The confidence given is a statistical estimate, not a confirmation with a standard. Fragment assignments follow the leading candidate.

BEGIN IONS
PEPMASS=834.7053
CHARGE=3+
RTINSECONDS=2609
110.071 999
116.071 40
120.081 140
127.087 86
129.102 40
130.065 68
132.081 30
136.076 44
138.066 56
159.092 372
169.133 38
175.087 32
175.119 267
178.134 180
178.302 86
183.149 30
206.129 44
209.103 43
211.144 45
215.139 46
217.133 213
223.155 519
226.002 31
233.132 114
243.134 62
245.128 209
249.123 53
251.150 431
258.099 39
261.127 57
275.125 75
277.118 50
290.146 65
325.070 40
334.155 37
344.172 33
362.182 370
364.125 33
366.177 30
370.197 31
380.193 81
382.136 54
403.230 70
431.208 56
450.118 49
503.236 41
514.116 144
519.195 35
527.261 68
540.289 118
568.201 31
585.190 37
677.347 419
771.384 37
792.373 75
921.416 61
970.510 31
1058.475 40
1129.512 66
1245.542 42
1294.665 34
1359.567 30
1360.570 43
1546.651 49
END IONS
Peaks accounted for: y1 (175.12), y2 (290.15), y3 (403.23), y4 (540.29), y5 (677.35), y6 (792.37), y7 (921.42), y8 (1058.48), y9 (1129.51), y11 (1359.57), b2 (251.15), b3 (380.19), b4 (527.26), b6 (771.38), b3-H2O (362.18), a2 (223.16), internal AH (209.10), internal LE-CO (215.14), internal FP-CO (217.13), internal LE (243.13), internal FP (245.13), internal EF-CO (249.12), internal HH (275.13), internal EF (277.12), internal FW (334.16), internal HED-H2O (364.13), internal HID (366.18), internal HED (382.14), internal PFW (431.21), internal DHHI (503.24), internal HEDH (519.20), immonium H (110.07), immonium F (120.08), immonium W (159.09), y11 iso1 (1360.57)
Rank 1: HLEFPFWWDDAHEDHHIDR (99%)
Elemental formula: C116H148N32O32
Precursor error: +0.1 ppm
Observed mass: 2501.094 Da
Peptide ends: one end was not made by the enzyme

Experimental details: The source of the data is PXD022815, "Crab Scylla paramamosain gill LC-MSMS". Derived from Scylla paramamosain. Digestion of the proteins employed trypsin. The peptide ions were fragmented by HCD; the mass spectrometer was Orbitrap Fusion Lumos.